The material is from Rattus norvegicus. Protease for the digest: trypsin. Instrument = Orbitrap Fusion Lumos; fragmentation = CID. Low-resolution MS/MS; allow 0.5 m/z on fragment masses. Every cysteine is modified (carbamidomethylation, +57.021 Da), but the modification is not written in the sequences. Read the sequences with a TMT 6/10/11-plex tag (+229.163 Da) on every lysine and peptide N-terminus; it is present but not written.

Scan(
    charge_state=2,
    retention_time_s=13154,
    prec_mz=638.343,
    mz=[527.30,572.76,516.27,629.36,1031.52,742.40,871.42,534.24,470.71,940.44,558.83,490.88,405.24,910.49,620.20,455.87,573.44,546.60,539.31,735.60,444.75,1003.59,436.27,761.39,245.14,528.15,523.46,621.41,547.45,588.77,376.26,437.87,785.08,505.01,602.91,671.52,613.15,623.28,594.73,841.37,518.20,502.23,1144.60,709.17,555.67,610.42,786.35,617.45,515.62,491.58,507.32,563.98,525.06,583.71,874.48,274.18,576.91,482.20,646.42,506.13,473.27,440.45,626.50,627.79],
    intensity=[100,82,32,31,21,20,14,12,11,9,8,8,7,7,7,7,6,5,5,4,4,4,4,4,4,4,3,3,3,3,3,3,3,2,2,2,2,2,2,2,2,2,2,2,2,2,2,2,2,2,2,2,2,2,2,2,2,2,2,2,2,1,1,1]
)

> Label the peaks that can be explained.
245.14 y(2)
405.24 y(3)
534.24 y(4)
742.40 b(5)
871.42 b(6)
1031.52 b(7)
1144.60 b(8)
1003.59 a(7)
629.36 p-H2O^2

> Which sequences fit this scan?
INDAVECLL - 98%